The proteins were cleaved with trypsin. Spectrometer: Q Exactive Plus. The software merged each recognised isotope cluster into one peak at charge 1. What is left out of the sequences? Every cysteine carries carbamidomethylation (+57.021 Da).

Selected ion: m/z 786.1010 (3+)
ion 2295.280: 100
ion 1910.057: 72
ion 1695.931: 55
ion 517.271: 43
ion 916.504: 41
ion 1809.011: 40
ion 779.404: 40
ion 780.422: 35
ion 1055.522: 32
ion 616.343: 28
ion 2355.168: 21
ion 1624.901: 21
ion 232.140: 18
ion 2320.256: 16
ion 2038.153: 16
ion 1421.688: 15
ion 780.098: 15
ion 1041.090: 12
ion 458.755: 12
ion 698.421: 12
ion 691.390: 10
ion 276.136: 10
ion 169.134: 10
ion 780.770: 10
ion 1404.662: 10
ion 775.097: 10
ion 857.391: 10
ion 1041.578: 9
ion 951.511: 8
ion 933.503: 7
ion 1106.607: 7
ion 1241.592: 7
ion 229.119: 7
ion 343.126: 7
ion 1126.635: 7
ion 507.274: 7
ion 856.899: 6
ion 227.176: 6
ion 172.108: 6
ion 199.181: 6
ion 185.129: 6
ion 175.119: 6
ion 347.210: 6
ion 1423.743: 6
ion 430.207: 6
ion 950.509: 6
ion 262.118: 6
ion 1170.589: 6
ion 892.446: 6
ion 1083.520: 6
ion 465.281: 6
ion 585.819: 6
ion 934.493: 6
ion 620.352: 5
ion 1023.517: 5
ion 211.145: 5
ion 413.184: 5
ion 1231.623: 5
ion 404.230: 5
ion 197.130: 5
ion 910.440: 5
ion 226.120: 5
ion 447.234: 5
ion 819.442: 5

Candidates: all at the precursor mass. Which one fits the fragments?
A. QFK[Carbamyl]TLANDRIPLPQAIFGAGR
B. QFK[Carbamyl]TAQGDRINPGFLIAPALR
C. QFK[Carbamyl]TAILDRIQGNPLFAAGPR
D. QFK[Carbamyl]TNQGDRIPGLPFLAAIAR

Choice A, QFK[Carbamyl]TLANDRIPLPQAIFGAGR. A count of matched b and y ions gives 17 for A, 6 for B, 7 for C and 7 for D.

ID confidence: probable, 85%
Marked peaks: 175.119 = y1, 232.140 = y2, 507.274 = y5, 620.352 = y6, 691.390 = y7, 819.442 = y8, 916.504 = y9, 458.755 = y9^2, 1126.635 = y11, 698.421 = y13^2, 1624.901 = y15, 1695.931 = y16, 1809.011 = y17, 1910.057 = y18, 1041.090 = y19^2, 276.136 = b2, 447.234 = b3, 430.207 = b3-NH3, 780.098 = p-H2O^3, 780.422 = p-NH3^3, 185.129 = internal LA, 211.145 = internal IP, 226.120 = internal PQ